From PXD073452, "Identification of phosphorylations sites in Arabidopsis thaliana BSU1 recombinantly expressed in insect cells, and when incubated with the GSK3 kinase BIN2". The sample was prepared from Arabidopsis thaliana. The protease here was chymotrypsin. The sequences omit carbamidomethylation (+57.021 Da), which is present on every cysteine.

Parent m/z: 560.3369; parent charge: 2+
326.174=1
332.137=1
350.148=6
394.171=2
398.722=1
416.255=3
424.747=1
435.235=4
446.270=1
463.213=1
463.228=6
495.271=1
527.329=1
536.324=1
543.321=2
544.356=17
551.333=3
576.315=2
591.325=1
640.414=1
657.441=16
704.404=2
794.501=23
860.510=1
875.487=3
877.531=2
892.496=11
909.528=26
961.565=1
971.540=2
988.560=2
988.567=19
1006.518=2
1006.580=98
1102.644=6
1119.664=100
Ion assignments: [(416.255, "y3+ +RQL"), (544.356, "y4+ +K"), (657.441, "y5+ +I"), (794.501, "y6+ +H"), (909.528, "y7+ +D"), (1006.580, "y8+ +P"), (326.174, "b3+ +IPD"), (463.228, "b4+ +H"), (576.315, "b5+ +I"), (704.404, "b6+ +K"), (860.510, "b7+ +R"), (988.567, "b8+ +Q"), (527.329, "y4-NH3+"), (640.414, "y5-NH3+"), (892.496, "y7-NH3+"), (971.540, "b8-NH3+"), (435.235, "a4+"), (551.333, "precursor-H2O++"), (1119.664, "precursor+"), (350.148, "int(PDH)"), (591.325, "int(PDHIK)")]
Candidates, best first:
1. IPDHIKRQL [99%]
Modified residues: none
Chemical formula: C50H86N16O13
Calculated mass: 1118.6560 Da
Precursor mass error: +2.9 ppm
Bond coverage: 8 of 8
Measured neutral mass: 1118.659 Da